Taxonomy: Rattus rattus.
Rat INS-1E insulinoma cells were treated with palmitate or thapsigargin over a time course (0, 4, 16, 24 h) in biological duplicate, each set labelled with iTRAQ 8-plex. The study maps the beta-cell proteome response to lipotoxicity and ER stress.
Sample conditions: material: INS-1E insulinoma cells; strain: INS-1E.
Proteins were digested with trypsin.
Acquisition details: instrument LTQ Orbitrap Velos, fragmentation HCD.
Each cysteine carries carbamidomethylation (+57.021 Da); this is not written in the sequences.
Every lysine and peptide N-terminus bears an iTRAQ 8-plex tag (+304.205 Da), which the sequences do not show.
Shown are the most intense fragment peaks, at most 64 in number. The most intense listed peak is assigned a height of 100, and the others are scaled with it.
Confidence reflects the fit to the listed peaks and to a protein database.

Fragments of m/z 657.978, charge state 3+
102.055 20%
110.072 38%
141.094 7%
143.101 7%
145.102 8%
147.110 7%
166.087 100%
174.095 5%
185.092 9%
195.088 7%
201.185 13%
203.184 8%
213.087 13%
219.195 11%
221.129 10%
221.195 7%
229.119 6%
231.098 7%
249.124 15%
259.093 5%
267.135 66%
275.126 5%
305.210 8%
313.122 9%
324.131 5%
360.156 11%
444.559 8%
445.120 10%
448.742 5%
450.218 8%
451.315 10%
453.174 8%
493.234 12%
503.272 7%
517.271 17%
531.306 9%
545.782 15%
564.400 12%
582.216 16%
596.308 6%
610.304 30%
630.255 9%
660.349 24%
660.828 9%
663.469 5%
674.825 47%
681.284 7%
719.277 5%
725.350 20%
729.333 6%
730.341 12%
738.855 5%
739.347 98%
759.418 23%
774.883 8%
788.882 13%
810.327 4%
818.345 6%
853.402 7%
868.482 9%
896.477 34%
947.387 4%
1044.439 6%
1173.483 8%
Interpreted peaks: 166.087 y(1), 739.347 b(10)²⁺, 267.135 y(2), 674.825 b(9)²⁺, 110.072 imm H, 896.477 b(5), 610.304 b(8)²⁺, 660.349 b(3), 759.418 b(4), 102.055 imm E, 517.271 b(6)²⁺, 545.782 b(7)²⁺, 249.124 y(2)-H2O, 788.882 b(11)²⁺, 213.087 ET-H2O internal, 730.341 b(10)-H2O²⁺, 868.482 a(5), 531.306 b(2), 453.174 HGEE internal, 305.210 cleaved tag, 853.402 b(12)²⁺, 195.088 HG internal, 231.098 ET internal, 229.119 EV internal, 259.093 EE internal, 275.126 HH internal, 448.742 b(5)²⁺, 324.131 HGE internal
Sequence: PEEVHHGEEEVETF
Confidence: 99%
Modifications: only the fixed ones | Formula: C79[13C]7H126N21[15N]O31 | Backbone bonds with an ion: 12 of 13 | Precursor neutral mass: 1970.912 Da | Peptide ends: one end was not made by the enzyme | Order not shown by the fragments: P1-E2